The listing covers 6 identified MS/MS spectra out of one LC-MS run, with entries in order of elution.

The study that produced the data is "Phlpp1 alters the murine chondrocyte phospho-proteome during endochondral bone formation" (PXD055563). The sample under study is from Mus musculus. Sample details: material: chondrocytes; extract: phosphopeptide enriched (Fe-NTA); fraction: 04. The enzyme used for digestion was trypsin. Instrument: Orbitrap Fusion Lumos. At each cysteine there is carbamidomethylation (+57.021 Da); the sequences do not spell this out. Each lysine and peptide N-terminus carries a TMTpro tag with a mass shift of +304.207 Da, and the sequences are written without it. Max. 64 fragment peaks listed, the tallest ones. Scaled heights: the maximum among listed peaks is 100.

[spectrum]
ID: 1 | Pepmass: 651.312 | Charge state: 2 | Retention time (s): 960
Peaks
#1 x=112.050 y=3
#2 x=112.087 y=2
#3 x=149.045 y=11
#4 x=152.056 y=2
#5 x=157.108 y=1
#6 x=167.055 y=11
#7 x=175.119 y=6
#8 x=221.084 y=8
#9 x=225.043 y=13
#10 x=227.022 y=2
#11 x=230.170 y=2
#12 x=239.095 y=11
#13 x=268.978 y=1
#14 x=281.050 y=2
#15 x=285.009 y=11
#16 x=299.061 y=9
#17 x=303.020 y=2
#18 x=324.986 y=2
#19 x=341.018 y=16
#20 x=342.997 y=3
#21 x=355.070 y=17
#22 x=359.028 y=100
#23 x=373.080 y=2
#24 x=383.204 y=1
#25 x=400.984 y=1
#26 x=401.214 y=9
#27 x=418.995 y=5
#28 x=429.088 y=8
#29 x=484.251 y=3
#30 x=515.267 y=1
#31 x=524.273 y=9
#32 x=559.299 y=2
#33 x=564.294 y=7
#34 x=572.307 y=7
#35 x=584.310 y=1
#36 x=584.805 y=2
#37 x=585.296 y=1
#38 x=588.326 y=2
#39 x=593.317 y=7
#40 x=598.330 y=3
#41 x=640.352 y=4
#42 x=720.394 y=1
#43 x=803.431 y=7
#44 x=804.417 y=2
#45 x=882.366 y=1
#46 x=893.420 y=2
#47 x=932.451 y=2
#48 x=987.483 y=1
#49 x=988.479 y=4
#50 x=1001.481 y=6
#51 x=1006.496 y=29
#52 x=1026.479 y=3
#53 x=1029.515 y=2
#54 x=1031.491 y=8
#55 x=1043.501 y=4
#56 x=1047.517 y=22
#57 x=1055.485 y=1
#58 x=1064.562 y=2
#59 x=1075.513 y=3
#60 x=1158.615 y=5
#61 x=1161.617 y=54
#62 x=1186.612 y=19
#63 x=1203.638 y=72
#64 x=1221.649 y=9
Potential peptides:
* GSDRT(+79.97)PER, 0.90
Mods: phosphorylation on T5
Matched intensity: 8%
Species: Mus musculus
Fragment matches:
175.119 → y1
401.214 → y3
564.294 → b3
720.394 → b4
157.108 → y1-H2O
383.204 → y3-H2O
484.251 → y4-H3PO4
640.352 → y5-H3PO4
803.431 → b5-H3PO4
1029.515 → b7-H3PO4
515.267 → b7-H3PO4++
112.087 → imm(R-NH3)

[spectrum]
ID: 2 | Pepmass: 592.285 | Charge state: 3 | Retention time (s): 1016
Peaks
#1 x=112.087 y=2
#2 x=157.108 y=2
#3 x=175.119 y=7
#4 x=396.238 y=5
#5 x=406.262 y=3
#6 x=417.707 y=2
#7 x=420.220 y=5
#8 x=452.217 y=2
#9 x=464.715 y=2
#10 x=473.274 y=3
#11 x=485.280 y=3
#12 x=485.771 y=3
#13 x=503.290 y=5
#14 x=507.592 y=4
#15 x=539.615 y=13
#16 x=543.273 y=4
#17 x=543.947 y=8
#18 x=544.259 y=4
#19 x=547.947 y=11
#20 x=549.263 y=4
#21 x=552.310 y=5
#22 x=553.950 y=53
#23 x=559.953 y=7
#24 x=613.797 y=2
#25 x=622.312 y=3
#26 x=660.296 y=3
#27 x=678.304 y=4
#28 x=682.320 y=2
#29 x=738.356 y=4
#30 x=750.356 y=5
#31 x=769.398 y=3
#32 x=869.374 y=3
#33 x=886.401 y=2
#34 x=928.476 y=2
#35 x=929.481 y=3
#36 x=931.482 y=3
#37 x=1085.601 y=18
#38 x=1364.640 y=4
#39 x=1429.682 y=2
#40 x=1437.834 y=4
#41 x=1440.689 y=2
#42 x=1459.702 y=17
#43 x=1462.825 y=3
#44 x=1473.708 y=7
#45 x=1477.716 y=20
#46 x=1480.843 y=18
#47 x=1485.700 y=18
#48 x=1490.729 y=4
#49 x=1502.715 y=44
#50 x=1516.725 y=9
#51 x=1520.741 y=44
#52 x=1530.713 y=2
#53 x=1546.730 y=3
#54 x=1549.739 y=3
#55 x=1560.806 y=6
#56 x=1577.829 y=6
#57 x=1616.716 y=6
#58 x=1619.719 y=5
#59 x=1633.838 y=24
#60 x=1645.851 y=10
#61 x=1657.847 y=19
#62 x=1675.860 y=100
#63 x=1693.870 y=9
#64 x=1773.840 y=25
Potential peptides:
* ERPSS(+79.97)REETSGR, 0.85
* ERPS(+79.97)SREETSGR, 0.05
The doubt is over which residue is modified.
Mods: phosphorylation on S5
Matched intensity: 7%
Species: Mus musculus
Fragment matches for the first candidate:
175.119 → y1
420.220 → y4
549.263 → y5
678.304 → y6
417.707 → y7++
613.797 → b7++
157.108 → y1-H2O
660.296 → y6-H2O
452.217 → y8-H3PO4++
544.259 → y10-H3PO4++
622.312 → y11-H3PO4++
406.262 → a1
112.087 → imm(R-NH3)

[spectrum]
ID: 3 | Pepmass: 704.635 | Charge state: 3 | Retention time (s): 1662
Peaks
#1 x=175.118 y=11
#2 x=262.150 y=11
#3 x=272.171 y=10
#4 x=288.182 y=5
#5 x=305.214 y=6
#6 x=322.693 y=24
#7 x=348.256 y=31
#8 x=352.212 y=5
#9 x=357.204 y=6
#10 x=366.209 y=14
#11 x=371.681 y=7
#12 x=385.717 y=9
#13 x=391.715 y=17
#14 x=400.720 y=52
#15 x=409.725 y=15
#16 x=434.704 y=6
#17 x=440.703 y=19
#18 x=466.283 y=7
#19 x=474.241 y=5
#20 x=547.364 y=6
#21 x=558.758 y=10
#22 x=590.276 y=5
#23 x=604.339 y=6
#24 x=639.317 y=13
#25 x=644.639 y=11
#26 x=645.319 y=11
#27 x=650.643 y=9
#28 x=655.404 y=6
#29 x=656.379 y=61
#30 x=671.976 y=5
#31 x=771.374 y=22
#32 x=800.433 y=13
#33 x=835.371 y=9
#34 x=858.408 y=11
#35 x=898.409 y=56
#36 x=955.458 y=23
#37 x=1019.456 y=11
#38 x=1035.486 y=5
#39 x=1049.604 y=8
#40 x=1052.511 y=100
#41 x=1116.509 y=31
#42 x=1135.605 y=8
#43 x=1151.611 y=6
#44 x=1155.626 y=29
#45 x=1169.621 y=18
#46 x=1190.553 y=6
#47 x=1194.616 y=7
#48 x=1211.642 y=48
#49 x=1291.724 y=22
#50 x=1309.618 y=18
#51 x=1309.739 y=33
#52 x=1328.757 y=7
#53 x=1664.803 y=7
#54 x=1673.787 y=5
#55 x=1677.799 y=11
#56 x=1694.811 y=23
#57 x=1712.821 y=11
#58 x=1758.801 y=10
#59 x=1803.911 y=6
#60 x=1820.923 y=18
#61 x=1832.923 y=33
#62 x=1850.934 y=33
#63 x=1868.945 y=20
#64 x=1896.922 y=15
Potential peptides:
* RNS(+79.97)SS(+79.97)PPSPSSM(+15.99)NQR, 0.95
Mods: phosphorylation on S3, phosphorylation on S5 and oxidation on M12
Matched intensity: 33%
Species: Mus musculus
Fragment matches:
175.118 → y1
835.371 → y7
1019.456 → y9
1116.509 → y10
558.758 → y10++
288.182 → b2++
371.681 → b3++
771.374 → y7-CH4SO
858.408 → y8-CH4SO
955.458 → y9-CH4SO
1052.511 → y10-CH4SO
322.693 → b3-H3PO4++
366.209 → b4-H3PO4++
898.409 → b5-H3PO4
590.276 → b8-H3PO4++
547.364 → a2
671.976 → parent-H3PO4+++
305.214 → tag ion

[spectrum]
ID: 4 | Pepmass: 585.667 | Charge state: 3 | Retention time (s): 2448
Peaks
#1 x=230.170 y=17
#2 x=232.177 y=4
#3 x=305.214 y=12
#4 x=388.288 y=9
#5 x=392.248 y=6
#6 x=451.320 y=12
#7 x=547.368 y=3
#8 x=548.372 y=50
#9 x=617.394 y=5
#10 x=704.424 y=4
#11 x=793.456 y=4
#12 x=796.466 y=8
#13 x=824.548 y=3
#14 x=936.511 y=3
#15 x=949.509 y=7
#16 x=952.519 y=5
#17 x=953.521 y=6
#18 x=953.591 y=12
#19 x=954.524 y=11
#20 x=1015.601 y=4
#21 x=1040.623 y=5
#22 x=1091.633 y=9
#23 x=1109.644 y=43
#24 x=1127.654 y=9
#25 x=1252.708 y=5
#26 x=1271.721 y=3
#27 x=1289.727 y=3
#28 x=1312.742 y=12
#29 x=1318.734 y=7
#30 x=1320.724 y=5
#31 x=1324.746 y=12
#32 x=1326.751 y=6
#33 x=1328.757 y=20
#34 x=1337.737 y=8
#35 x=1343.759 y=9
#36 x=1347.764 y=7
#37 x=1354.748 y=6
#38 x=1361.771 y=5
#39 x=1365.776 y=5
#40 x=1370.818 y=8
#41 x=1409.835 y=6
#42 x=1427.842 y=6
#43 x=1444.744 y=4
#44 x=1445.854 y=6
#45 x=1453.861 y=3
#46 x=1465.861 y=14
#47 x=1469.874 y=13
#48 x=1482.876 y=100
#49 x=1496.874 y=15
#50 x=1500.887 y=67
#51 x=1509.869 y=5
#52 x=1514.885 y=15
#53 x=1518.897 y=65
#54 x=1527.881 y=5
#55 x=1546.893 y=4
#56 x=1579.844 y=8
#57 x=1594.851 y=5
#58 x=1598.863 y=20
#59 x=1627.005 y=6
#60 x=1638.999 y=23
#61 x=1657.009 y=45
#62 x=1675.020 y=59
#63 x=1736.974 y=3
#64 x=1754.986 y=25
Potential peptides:
* SKESS(+79.97)PK, 0.98
Mods: phosphorylation on S5
Matched intensity: 20%
Species: Mus musculus
Fragment matches:
451.320 → y1
548.372 → y2
392.248 → b1
824.548 → b2
953.591 → b3
1040.623 → b4
617.394 → y3-H3PO4
704.424 → y4-H3PO4
1109.644 → b5-H3PO4
1754.986 → parent
305.214 → tag ion

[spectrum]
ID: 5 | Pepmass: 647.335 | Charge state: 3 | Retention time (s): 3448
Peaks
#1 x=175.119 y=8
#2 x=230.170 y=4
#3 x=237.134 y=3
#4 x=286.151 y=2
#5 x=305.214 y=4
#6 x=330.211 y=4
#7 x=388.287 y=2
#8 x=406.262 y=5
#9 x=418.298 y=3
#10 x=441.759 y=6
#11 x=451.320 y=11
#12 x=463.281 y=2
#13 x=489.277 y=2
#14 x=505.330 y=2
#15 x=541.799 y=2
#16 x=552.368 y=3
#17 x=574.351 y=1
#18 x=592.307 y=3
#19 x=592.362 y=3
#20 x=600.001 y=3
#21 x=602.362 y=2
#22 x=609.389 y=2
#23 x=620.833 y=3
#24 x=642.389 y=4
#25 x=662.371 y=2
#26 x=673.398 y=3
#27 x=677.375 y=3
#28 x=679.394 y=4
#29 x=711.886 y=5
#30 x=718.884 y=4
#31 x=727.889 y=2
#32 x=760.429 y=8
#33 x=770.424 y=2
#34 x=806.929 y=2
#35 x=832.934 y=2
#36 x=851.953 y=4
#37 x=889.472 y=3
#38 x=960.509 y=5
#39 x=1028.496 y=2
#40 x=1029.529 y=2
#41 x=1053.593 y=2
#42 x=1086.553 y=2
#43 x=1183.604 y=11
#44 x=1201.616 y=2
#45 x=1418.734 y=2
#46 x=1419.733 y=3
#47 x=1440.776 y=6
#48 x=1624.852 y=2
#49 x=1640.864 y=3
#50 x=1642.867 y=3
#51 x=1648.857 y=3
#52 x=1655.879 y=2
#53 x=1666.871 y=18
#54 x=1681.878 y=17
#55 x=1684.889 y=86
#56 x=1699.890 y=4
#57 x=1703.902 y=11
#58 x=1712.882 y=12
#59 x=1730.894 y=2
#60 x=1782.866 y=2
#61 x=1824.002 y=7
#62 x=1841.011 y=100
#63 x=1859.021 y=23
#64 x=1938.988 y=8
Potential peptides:
* TPRPGS(+79.97)AESALSVQR, 0.99
Mods: phosphorylation on S6
Matched intensity: 21%
Species: Mus musculus
Fragment matches:
175.119 → y1
489.277 → y4
602.362 → y5
673.398 → y6
760.429 → y7
889.472 → y8
960.509 → y9
406.262 → b1
330.211 → b3++
286.151 → y2-NH3
1029.529 → y10-H3PO4
1086.553 → y11-H3PO4
1183.604 → y12-H3PO4
592.307 → y12-H3PO4++
718.884 → y14-H3PO4++
642.389 → b3-NH3
441.759 → b6-H3PO4++
541.799 → b8-H3PO4++
620.833 → b10-H3PO4++
677.375 → b11-H3PO4++
1440.776 → b12-H3PO4
770.424 → b13-H3PO4++
305.214 → tag ion

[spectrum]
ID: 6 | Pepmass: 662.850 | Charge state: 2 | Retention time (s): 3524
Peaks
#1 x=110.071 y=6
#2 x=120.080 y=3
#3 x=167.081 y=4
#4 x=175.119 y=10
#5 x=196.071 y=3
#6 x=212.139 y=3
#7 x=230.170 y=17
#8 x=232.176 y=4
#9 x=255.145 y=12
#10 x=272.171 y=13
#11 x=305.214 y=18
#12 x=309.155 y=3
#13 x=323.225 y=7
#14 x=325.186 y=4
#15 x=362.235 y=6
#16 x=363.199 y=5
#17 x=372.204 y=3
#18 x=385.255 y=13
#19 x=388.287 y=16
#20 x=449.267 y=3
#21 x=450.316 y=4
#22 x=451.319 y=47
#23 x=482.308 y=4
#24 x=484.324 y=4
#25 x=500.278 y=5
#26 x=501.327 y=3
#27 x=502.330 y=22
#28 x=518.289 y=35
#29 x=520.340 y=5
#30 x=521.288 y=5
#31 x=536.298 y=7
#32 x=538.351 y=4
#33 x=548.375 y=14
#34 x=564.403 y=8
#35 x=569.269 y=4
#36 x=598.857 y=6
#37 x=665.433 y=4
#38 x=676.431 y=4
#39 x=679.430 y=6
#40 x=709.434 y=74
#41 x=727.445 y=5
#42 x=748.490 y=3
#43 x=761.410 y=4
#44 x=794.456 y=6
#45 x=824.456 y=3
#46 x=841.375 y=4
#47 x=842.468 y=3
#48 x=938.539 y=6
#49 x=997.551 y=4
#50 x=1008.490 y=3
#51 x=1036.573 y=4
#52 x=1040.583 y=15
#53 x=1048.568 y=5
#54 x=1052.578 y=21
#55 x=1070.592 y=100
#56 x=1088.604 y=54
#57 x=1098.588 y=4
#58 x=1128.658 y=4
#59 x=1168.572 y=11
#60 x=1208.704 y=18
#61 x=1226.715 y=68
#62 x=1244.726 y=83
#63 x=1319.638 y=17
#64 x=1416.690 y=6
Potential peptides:
* GSS(+79.97)PQVLPR, 0.99
Mods: phosphorylation on S3
Matched intensity: 23%
Species: Mus musculus
Fragment matches:
175.119 → y1
272.171 → y2
385.255 → y3
484.324 → y4
709.434 → y6
362.235 → b1
449.267 → b2
841.375 → b5
255.145 → y2-NH3
518.289 → b3-H3PO4
842.468 → b6-H3PO4
325.186 → PQV internal
305.214 → tag ion